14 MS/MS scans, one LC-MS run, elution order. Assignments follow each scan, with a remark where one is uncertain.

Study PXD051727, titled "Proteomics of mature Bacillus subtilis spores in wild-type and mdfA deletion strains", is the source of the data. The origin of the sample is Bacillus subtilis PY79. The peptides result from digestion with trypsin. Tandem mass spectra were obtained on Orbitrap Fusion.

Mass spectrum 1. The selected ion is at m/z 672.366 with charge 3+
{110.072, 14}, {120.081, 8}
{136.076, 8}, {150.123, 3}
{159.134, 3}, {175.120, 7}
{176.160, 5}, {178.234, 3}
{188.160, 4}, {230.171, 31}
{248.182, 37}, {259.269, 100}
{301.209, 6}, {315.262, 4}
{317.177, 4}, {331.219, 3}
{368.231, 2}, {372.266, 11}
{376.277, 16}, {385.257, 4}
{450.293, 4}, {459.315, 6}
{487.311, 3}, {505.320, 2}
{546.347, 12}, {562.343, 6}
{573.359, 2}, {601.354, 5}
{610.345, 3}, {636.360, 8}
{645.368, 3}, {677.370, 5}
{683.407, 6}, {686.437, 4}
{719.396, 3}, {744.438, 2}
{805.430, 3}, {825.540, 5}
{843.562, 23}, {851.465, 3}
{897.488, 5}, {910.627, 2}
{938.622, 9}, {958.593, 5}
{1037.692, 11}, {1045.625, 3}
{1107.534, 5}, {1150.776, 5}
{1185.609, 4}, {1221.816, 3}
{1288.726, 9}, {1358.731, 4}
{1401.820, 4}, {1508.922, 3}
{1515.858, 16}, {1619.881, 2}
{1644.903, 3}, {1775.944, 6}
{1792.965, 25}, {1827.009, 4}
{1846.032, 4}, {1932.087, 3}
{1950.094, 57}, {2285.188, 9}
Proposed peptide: [+229.1629]-TFGTM[+15.9949]WSDTK[+229.1629]PIR at M+1
How sure: 0.85
Other candidates: [+229.1629]-TFGTMW[+15.9949]SDTK[+229.1629]PIR at M+1 [0.05]
Modifications: a TMT 6/10/11-plex tag on the N-terminus, oxidation on M5 and a TMT 6/10/11-plex tag on K10
Calculated mass: 2013.0759 Da
Precursor neutral mass: 2014.076 Da (M+1 peak)
Matched peaks for the leading candidate: 230.17 (cleaved tag), 843.56 (y5), 120.08 (imm. F), 636.36 (b4), 175.12 (y1), 1107.53 (b8-CH4SO), 958.59 (y6), 450.29 (a2), 385.26 (y3), 719.40 (b5-CH4SO), 1045.63 (y7), 331.22 (b1), 368.23 (y3-NH3), 1619.88 (y12-CH4SO)

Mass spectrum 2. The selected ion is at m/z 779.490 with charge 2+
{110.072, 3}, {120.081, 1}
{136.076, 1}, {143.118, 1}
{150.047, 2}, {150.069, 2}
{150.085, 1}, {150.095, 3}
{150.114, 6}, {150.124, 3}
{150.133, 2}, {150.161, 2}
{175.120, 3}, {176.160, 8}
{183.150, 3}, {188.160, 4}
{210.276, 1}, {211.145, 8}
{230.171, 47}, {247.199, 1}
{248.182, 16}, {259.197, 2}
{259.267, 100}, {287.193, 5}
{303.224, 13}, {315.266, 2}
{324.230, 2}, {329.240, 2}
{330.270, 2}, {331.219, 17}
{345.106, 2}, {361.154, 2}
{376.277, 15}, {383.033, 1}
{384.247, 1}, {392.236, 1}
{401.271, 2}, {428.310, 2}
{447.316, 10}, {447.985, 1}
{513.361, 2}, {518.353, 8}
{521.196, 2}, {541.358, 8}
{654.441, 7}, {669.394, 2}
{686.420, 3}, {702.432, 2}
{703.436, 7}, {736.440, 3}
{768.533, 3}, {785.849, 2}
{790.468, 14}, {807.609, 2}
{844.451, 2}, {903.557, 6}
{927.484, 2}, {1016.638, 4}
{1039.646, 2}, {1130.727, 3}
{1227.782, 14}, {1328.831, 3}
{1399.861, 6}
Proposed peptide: [+229.1629]-TPLIISGQAAK[+229.1629] at M+1
How sure: 0.99
Other candidates: none found
Modifications: a TMT 6/10/11-plex tag on the N-terminus and a TMT 6/10/11-plex tag on K11
Calculated mass: 1555.9703 Da
Precursor neutral mass: 1556.965 Da (M+1 peak)
Matched peaks: 230.17 (cleaved tag), 331.22 (b1), 376.28 (y1), 790.47 (y6), 303.22 (a1), 447.32 (y2), 541.36 (b3), 518.35 (y3), 654.44 (b4), 703.44 (y5), 903.56 (y7), 1016.64 (y8), 513.36 (a3), 1039.65 (b8), 324.23 (int(PLI))

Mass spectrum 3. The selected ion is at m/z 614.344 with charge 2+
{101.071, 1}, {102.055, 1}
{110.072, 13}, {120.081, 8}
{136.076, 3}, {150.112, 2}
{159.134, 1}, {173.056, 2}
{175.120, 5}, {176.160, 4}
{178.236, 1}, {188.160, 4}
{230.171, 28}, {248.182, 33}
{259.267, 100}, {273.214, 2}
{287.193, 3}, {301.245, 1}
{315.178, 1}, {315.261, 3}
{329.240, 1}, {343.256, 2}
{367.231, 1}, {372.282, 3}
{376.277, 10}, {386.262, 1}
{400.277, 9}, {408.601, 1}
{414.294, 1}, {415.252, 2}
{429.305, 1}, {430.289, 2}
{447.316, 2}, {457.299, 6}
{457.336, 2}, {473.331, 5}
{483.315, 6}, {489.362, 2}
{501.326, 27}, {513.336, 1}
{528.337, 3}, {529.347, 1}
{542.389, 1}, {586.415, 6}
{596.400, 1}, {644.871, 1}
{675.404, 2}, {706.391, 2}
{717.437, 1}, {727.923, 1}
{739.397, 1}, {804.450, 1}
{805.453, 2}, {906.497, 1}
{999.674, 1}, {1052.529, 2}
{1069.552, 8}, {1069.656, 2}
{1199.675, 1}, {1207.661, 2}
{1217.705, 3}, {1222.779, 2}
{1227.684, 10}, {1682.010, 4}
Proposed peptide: [+229.1629]-GQLFETFR at M+1
How sure: 0.85
Other candidates: anything else [0.15]
Modifications: a TMT 6/10/11-plex tag on the N-terminus
Calculated mass: 1225.6658 Da
Precursor neutral mass: 1226.673 Da (M+1 peak)
Matched peaks: 230.17 (cleaved tag), 120.08 (imm. F), 175.12 (y1), 287.19 (b1), 528.34 (b3), 805.45 (b5 isotope), 675.40 (b4), 415.25 (b2), 102.06 (imm. E), 101.07 (imm. Q), 804.45 (b5)

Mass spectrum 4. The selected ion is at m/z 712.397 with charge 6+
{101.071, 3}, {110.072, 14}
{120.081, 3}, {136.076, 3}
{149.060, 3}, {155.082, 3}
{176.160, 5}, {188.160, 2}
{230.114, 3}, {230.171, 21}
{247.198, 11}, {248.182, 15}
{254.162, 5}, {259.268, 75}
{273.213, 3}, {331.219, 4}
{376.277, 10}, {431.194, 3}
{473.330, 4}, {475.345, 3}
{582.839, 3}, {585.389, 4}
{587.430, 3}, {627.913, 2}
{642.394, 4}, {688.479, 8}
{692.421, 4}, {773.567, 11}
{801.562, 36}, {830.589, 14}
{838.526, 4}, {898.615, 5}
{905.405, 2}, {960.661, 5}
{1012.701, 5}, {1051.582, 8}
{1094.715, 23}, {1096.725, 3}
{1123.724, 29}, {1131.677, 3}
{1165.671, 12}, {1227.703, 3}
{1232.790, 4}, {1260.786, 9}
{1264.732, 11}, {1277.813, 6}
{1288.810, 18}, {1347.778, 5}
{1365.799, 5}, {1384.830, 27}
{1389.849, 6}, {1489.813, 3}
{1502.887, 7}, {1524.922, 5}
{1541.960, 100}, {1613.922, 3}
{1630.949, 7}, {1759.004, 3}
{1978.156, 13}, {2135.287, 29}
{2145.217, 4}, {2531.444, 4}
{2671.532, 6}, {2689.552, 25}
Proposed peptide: [+229.1629]-K[+229.1629]TLPPQHQNQQPGFEYLM[+15.9949]DPRPVFDK[+229.1629]PK[+229.1629] at M+1
How sure: 0.55
Other candidates: [+229.1629]-K[+229.1629]TLPPQHQNQQP[+15.9949]GFEYLMDPRPVFDK[+229.1629]PK[+229.1629] at M+1 [0.45]
Precursor neutral mass: 4268.338 Da (M+1 peak)
Matched peaks for the leading candidate: 1541.96 (y9), 801.56 (b3), 1123.72 (b6), 230.17 (cleaved tag), 1288.81 (y7), 110.07 (imm. H), 830.59 (y3), 773.57 (a3), 376.28 (y1), 1260.79 (b7), 688.48 (b2), 1630.95 (b10), 1502.89 (b9), 1524.92 (y9-NH3), 898.62 (b4), 254.16 (int(PR)), 473.33 (y2), 2145.22 (y14-CH4SO), 1232.79 (a7), 1759.00 (b11), 120.08 (imm. F), 431.19 (int(PGFE)), 155.08 (int(PG)), 1613.92 (b10-NH3), 587.43 (b1), 136.08 (imm. Y), 101.07 (imm. Q)

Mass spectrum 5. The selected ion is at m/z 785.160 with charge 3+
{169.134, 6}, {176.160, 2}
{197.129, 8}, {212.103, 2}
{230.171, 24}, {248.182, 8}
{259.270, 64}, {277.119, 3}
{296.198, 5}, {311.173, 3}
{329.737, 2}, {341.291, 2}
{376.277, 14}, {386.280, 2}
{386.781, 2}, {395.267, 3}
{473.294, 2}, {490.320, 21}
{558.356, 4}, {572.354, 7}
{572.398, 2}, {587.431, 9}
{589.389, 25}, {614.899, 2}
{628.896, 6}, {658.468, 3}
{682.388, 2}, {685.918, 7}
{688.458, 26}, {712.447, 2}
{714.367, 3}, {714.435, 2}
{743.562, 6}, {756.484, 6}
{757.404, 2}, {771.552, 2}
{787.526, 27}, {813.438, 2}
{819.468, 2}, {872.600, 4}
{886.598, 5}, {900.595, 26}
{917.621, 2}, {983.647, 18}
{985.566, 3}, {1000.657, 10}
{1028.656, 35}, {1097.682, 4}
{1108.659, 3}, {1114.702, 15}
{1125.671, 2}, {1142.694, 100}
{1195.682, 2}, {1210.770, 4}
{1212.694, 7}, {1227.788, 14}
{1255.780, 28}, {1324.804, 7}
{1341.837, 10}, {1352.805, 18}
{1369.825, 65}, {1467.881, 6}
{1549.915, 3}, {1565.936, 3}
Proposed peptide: [+229.1629]-K[+229.1629]ALEQNLNPVVVVNK[+229.1629] at M+1
How sure: 0.99
Other candidates: none found
Modifications: a TMT 6/10/11-plex tag on the N-terminus, a TMT 6/10/11-plex tag on K1 and a TMT 6/10/11-plex tag on K15
Calculated mass: 2351.4509 Da
Precursor neutral mass: 2352.458 Da (M+1 peak)
Matched peaks: 1142.69 (b6), 1369.83 (b8), 1028.66 (b5), 1255.78 (b7), 787.53 (y5), 688.46 (y4), 900.60 (b4), 589.39 (y3), 230.17 (cleaved tag), 490.32 (y2), 983.65 (y7), 1352.81 (b8-NH3), 1114.70 (a6), 376.28 (y1), 1227.79 (a7), 1341.84 (a8), 1000.66 (a5), 587.43 (b1), 197.13 (int(PV)), 743.56 (a3), 169.13 (int(PV-CO)), 886.60 (y6), 296.20 (int(PVV)), 1097.68 (y8), 872.60 (a4), 1210.77 (y9), 1565.94 (b10), 658.47 (b2), 395.27 (int(PVVV)), 311.17 (int(NPV)), 1125.67 (b6-NH3), 473.29 (y2-NH3), 329.74 (b2^2), 386.78 (b3^2 isotope), 771.55 (b3), 386.28 (b3^2), 212.10 (int(NP))

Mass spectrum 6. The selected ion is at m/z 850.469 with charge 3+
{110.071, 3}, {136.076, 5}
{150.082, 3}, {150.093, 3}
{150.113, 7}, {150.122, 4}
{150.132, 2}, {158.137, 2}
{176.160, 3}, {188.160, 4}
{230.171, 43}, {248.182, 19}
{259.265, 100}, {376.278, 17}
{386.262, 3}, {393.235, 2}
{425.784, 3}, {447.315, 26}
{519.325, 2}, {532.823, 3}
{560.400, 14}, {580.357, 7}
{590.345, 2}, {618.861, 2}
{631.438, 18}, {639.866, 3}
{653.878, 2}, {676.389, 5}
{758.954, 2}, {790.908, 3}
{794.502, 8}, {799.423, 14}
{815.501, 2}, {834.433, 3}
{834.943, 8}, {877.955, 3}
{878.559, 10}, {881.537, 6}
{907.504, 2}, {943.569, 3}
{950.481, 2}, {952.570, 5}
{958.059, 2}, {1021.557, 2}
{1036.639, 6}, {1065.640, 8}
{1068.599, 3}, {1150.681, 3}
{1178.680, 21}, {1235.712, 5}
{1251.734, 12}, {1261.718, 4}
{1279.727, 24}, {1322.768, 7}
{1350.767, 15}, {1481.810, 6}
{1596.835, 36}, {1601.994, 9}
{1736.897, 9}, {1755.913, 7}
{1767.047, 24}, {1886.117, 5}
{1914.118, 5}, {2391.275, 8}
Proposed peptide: [+229.1629]-YK[+229.1629]QWNTAMDASYAIAK[+229.1629] at M+1
How sure: 0.99
Other candidates: none found
Modifications: a TMT 6/10/11-plex tag on the N-terminus, a TMT 6/10/11-plex tag on K2 and a TMT 6/10/11-plex tag on K16
Calculated mass: 2547.3764 Da
Precursor neutral mass: 2548.385 Da (M+1 peak)
Matched peaks: 230.17 (cleaved tag), 1596.84 (b9), 447.32 (y2), 1279.73 (b6), 1178.68 (b5), 631.44 (y4), 376.28 (y1), 1350.77 (b7), 560.40 (y3), 1251.73 (a6), 878.56 (b3), 1736.90 (b11-H2O), 794.50 (y5), 1322.77 (a7), 881.54 (y6), 1481.81 (b8), 136.08 (imm. Y), 952.57 (y7), 1261.72 (b6-H2O), 834.43 (b10^2), 877.96 (b11^2), 1150.68 (a5), 532.82 (b4^2), 393.24 (b1), 950.48 (b12-H2O^2)

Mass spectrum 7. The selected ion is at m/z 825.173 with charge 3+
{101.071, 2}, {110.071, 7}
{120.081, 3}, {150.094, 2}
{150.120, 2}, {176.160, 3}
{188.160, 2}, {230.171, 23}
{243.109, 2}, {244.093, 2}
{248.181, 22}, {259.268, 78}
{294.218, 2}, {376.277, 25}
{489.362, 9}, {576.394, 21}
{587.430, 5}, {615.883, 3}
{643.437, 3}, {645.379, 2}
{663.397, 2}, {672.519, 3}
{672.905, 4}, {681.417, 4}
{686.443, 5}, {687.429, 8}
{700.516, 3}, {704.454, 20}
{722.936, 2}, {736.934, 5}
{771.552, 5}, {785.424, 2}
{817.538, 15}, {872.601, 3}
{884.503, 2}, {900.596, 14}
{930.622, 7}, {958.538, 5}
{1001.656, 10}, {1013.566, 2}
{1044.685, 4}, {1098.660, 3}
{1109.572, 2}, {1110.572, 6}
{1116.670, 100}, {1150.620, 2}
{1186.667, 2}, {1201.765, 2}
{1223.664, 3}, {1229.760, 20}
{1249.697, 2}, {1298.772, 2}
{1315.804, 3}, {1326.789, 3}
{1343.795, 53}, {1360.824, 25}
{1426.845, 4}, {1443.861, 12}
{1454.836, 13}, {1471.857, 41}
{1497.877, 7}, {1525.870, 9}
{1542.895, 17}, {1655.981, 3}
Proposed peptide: [+229.1629]-K[+229.1629]LAETDLNQALIQSIK[+229.1629] at M+1
How sure: 0.99
Other candidates: none found
Modifications: a TMT 6/10/11-plex tag on the N-terminus, a TMT 6/10/11-plex tag on K1 and a TMT 6/10/11-plex tag on K16
Calculated mass: 2471.4932 Da
Precursor neutral mass: 2472.497 Da (M+1 peak)
Matched peaks: 1116.67 (b6), 1343.80 (b8), 1471.86 (b9), 376.28 (y1), 230.17 (cleaved tag), 576.39 (y3), 1229.76 (b7), 704.45 (y4), 1542.90 (b10), 817.54 (y5), 900.60 (b4), 1454.84 (b9-NH3), 1443.86 (a9), 489.36 (y2), 1525.87 (b10-NH3), 687.43 (y4-NH3), 930.62 (y6), 587.43 (b1), 771.55 (b3), 686.44 (y4-H2O), 872.60 (a4), 700.52 (b2), 1098.66 (b6-H2O), 1655.98 (b11), 1315.80 (a8), 672.52 (a2), 1201.77 (a7), 101.07 (imm. Q), 663.40 (b8-H2O^2), 243.11 (int(NQ)), 294.22 (b1^2)

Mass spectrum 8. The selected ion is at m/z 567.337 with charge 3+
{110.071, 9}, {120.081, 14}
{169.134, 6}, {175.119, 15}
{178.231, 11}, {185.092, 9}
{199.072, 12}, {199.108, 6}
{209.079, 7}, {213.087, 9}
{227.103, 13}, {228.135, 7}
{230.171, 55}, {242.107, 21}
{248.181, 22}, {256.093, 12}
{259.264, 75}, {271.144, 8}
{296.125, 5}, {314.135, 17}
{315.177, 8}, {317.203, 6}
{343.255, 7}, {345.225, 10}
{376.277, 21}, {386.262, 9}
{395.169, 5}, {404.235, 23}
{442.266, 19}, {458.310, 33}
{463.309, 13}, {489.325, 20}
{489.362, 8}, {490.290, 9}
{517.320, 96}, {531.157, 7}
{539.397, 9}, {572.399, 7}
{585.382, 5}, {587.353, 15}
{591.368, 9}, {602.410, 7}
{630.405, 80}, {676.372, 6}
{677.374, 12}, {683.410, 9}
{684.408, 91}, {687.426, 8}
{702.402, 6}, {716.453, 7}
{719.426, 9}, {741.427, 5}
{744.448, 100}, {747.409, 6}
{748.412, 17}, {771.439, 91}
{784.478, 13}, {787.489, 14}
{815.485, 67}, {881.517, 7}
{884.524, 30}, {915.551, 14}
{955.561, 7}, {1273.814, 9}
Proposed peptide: [+229.1629]-SSLLNAISPELGLR at M+1
How sure: 0.99
Other candidates: none found
Modifications: a TMT 6/10/11-plex tag on the N-terminus
Calculated mass: 1697.9879 Da
Precursor neutral mass: 1698.989 Da (M+1 peak)
Matched peaks: 744.45 (b5), 517.32 (b3), 684.41 (y6), 771.44 (y7), 630.41 (b4), 815.49 (b6), 230.17 (cleaved tag), 458.31 (y4), 884.52 (y8), 404.24 (b2), 489.33 (a3), 314.14 (int(SPE)), 587.35 (y5), 175.12 (y1), 787.49 (a6), 227.10 (int(PE)), 345.23 (y3), 185.09 (int(SP)), 716.45 (a5), 228.14 (int(LN)), 602.41 (a4), 955.56 (y9), 317.20 (b1), 199.11 (int(PE-CO)), 296.13 (int(SPE-H2O))

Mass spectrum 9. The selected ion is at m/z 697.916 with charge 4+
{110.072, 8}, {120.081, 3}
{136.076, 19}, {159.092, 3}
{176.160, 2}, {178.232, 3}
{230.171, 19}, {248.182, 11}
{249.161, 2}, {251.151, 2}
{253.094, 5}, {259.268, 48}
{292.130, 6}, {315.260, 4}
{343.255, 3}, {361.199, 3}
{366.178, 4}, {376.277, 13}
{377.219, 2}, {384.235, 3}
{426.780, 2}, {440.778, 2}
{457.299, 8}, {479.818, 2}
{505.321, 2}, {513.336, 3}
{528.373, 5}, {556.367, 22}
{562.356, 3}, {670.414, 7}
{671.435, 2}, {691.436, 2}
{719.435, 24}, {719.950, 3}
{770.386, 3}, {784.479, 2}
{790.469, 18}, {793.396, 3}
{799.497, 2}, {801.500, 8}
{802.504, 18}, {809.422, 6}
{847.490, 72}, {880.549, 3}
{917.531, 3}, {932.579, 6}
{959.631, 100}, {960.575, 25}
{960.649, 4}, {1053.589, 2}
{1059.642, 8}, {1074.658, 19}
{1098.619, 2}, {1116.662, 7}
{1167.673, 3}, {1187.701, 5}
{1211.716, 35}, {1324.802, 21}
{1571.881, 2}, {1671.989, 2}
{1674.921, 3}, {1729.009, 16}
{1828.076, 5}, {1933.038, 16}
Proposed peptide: [+229.1629]-LNVYAGLVGAYIIHDPK[+229.1629]EK[+229.1629] at M+1
How sure: 0.99
Other candidates: none found
Modifications: a TMT 6/10/11-plex tag on the N-terminus, a TMT 6/10/11-plex tag on K17 and a TMT 6/10/11-plex tag on K19
Calculated mass: 2786.6303 Da
Precursor neutral mass: 2787.635 Da (M+1 peak)
Matched peaks: 959.63 (y4), 847.49 (b6), 1211.72 (y6), 960.58 (b7), 719.44 (b4), 556.37 (b3), 1324.80 (y7), 136.08 (imm. Y), 1074.66 (y5), 230.17 (cleaved tag), 790.47 (b5), 1729.01 (y11), 376.28 (y1), 110.07 (imm. H), 1059.64 (b8), 457.30 (b2), 1116.66 (b9), 292.13 (int(YAG)), 932.58 (a7), 253.09 (int(HD)), 1187.70 (b10), 528.37 (a3), 1828.08 (y12), 366.18 (int(IHD)), 315.26 (a1), 343.26 (b1), 1671.99 (y10), 691.44 (a4), 505.32 (y2), 251.15 (int(IH))

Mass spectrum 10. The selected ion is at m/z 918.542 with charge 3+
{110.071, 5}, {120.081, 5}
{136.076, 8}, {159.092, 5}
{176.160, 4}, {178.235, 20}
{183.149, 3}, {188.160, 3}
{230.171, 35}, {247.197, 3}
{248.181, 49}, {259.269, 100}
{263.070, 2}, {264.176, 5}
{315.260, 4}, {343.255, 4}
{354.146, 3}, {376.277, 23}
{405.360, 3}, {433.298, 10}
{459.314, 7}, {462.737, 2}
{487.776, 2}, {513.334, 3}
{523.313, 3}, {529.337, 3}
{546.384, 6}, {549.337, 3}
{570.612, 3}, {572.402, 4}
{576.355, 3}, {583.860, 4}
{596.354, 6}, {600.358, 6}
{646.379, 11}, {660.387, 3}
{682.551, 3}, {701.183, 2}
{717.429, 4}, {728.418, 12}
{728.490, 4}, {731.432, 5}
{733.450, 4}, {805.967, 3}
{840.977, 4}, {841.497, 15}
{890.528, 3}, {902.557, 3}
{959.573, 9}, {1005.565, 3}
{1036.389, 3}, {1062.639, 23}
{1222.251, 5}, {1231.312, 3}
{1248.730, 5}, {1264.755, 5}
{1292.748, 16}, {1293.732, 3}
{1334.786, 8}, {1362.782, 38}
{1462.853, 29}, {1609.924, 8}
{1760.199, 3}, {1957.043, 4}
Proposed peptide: [+229.1629]-FVK[+229.1629]NDQTAVFALGGLGEIGK[+229.1629] at M+2
How sure: 0.90
Other candidates: none found
Modifications: a TMT 6/10/11-plex tag on the N-terminus, a TMT 6/10/11-plex tag on K3 and a TMT 6/10/11-plex tag on K20
Calculated mass: 2750.5939 Da
Precursor neutral mass: 2752.604 Da (M+2 peak)
Matched peaks: 1362.78 (b8), 230.17 (cleaved tag), 1062.64 (b5), 376.28 (y1), 646.38 (b7^2), 433.30 (y2), 959.57 (y8), 1334.79 (a8), 546.38 (y3), 731.43 (b9^2), 120.08 (imm. F), 523.31 (b5-NH3^2), 902.56 (y7)

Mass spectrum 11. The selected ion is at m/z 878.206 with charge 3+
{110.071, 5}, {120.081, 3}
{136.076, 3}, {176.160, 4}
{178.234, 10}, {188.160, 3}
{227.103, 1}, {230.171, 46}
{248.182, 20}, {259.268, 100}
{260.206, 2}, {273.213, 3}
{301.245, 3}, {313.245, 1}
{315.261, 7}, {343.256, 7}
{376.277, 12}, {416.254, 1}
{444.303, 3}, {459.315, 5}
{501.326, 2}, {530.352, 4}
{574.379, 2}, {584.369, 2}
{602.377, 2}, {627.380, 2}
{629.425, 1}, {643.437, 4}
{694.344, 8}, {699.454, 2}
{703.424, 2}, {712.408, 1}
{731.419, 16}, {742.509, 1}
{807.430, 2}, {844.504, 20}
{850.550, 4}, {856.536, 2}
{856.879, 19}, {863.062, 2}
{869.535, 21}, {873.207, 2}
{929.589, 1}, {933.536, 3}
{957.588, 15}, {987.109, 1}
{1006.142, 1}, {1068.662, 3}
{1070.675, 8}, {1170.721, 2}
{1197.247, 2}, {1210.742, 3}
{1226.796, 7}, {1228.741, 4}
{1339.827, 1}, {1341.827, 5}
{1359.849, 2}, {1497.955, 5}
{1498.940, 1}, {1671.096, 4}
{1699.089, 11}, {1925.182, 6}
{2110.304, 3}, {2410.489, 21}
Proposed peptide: [+229.1629]-LTGTELIITGIK[+229.1629]PELAM[+15.9949]K[+229.1629] at M+1
How sure: 0.99
Other candidates: none found
Modifications: a TMT 6/10/11-plex tag on the N-terminus, a TMT 6/10/11-plex tag on K12, oxidation on M17 and a TMT 6/10/11-plex tag on K18
Calculated mass: 2630.5901 Da
Precursor neutral mass: 2631.596 Da (M+1 peak)
Matched peaks: 230.17 (cleaved tag), 869.54 (y6-CH4SO), 844.50 (b6), 731.42 (b5), 957.59 (b7), 376.28 (y1), 1699.09 (b12), 1070.68 (b8), 315.26 (a1), 343.26 (b1), 1226.80 (y7-CH4SO), 1925.18 (b14), 1497.96 (y10-CH4SO), 1341.83 (b11), 459.32 (y2-CH4SO), 643.44 (y4-CH4SO), 1671.10 (a12), 1228.74 (b10), 530.35 (y3-CH4SO), 444.30 (b2), 1210.74 (b10-H2O), 933.54 (y6), 501.33 (b3), 703.42 (a5), 602.38 (b4), 584.37 (b4-H2O), 574.38 (a4), 929.59 (a7), 629.43 (int(TGIK[+229.1629]))

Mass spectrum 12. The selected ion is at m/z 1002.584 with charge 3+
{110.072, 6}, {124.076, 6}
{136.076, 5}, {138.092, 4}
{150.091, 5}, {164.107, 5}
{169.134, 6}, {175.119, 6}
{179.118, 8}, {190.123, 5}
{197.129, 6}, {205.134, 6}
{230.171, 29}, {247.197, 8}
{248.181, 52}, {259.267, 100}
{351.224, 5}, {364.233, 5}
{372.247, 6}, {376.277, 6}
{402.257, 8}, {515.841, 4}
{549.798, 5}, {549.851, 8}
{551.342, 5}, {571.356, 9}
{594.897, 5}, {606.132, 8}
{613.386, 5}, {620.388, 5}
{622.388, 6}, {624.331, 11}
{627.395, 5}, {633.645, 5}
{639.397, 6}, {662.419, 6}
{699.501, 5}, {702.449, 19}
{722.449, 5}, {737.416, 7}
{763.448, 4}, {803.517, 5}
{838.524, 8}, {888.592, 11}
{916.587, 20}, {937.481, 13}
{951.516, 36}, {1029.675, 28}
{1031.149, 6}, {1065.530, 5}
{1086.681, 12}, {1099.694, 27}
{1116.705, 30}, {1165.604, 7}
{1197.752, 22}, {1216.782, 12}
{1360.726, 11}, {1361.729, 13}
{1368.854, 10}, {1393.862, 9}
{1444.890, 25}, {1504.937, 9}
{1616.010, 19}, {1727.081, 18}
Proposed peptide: [+229.1629]-K[+229.1629]DTLLSVLNLSPVVQGGTIAESFR at M+3
How sure: 0.60
Other candidates: [+229.1629]-K[+229.1629]DTLLSVLN[+0.9840]LSPVVQGGTIAESFR at M+2 [0.25]
Precursor neutral mass: 3004.730 Da (M+3 peak)
Matched peaks for the leading candidate: 1116.71 (b6), 230.17 (cleaved tag), 1029.68 (b5), 1099.69 (b6-NH3), 1197.75 (b7-H2O), 916.59 (b4), 702.45 (b2), 1361.73 (y13 isotope), 937.48 (y9), 1360.73 (y13), 888.59 (a4), 549.85 (b6-H2O^2), 402.26 (b3^2), 175.12 (y1), 1065.53 (y10), 803.52 (b3)

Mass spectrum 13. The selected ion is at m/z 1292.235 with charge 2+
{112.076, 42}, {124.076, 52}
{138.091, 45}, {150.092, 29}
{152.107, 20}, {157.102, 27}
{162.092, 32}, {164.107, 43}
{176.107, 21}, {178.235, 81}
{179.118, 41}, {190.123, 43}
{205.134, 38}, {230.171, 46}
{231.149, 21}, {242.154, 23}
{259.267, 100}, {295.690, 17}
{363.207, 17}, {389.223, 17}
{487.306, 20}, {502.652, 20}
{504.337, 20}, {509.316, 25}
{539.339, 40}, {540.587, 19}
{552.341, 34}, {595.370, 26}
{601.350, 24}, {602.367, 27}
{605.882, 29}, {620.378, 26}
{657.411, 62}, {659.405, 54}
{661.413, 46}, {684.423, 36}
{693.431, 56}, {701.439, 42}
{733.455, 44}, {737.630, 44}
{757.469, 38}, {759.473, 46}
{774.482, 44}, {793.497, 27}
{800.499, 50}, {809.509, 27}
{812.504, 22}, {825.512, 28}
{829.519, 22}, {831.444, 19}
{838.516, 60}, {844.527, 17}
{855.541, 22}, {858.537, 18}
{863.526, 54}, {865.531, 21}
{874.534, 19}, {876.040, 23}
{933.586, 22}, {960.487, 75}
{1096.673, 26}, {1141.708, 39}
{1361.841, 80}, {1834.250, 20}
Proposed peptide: [+229.1629]-SGLNTEEILGLLSYPYVQK[+229.1629] at M+1
How sure: 0.60
Other candidates: anything else [0.40]
Precursor neutral mass: 2582.455 Da (M+1 peak)
Matched peaks: 960.49 (b7), 863.53 (y5), 230.17 (cleaved tag), 601.35 (b4), 487.31 (b3), 504.34 (y2), 831.44 (b6)

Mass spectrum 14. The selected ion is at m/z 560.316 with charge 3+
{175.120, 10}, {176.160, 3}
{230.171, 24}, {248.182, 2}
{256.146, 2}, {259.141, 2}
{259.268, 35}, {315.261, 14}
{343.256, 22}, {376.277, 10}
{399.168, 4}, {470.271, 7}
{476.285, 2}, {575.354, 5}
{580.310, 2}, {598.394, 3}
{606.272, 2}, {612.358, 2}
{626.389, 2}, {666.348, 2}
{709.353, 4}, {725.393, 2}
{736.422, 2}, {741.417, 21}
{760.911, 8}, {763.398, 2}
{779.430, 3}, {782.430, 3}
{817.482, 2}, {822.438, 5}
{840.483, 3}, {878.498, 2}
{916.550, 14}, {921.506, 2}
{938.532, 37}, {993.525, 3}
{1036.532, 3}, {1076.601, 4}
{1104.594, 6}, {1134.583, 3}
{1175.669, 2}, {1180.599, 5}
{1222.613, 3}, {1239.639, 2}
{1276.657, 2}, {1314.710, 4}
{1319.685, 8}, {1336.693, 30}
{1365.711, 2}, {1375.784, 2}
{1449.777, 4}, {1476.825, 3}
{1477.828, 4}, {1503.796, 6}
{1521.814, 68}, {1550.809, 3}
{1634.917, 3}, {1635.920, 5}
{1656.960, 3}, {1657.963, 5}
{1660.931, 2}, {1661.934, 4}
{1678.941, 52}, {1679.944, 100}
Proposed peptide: [+229.1629]-IPWDVLEVISTR with a sodium ion in place of a proton (+21.982 Da); the site is not settled
How sure: 0.90
Other candidates: none found
Precursor neutral mass: 1677.926 Da
Matched peaks: 1679.94 (precursor isotope), 1678.94 (precursor), 938.53 (y8), 1336.69 (y11), 230.17 (cleaved tag), 343.26 (b1), 741.42 (b4), 315.26 (a1), 175.12 (y1), 1104.59 (b7), 575.35 (y5), 822.44 (y7-NH3), 399.17 (int(PWD)), 709.35 (y6-NH3), 1076.60 (a7), 1036.53 (y9-NH3), 598.39 (a3), 840.48 (b5), 1222.61 (y10-NH3), 259.14 (y2-NH3), 626.39 (b3), 476.29 (y4), 921.51 (y8-NH3), 1239.64 (y10)